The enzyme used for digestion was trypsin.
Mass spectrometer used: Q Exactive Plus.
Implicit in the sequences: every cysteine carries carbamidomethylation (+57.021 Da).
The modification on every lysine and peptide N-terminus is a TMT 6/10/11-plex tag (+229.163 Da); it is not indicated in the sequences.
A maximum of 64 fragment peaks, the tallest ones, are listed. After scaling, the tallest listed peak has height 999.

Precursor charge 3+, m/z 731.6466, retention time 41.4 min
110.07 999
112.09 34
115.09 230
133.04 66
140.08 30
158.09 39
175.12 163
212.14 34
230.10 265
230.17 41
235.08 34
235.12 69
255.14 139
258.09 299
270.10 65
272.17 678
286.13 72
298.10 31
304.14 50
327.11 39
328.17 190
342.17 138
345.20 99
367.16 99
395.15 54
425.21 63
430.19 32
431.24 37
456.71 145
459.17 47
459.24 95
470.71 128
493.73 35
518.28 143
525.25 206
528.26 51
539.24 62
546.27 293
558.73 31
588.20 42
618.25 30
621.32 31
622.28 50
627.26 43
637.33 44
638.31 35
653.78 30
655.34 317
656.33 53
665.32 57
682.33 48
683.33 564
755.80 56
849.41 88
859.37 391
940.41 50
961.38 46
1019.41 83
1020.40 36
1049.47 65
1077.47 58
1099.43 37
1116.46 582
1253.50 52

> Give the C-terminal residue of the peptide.
Arginine (R).

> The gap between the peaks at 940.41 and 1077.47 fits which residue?
The step is 137.06; histidine (H) has residue mass 137.06 and matches it.

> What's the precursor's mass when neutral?
2191.918 Da = 3 × (m/z − 1.00728).

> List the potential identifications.
DNSHPCHPCPSCNEPR
Chance of being right: 99%

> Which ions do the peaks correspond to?
110.07: imm(H)
112.09: imm(R-NH3)
133.04: imm(C(cam))
158.09: y1-NH3
175.12: y1
230.10: internal PC-CO
230.17: cleaved tag
235.12: internal HP
255.14: y2-NH3
258.09: internal PC
270.10: internal CH-CO
272.17: y2
298.10: internal CH
342.17: b4^2
345.20: b1
395.15: internal HPC
430.19: y7^2
431.24: a2
459.17: internal PSCN
459.24: b2
470.71: b6^2
518.28: a3
528.26: b3-H2O
539.24: b7^2
546.27: b3
558.73: y9^2
588.20: internal PSCNE
618.25: y10-H2O^2
627.26: y10^2
655.34: a4
665.32: b4-H2O
683.33: b4
755.80: y12^2
859.37: y7
940.41: b6
961.38: b14^2
1019.41: y8
1077.47: b7
1099.43: y9-NH3
1116.46: y9
1253.50: y10

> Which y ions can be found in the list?
y1, y2, y7, y8, y9, y10 and y12.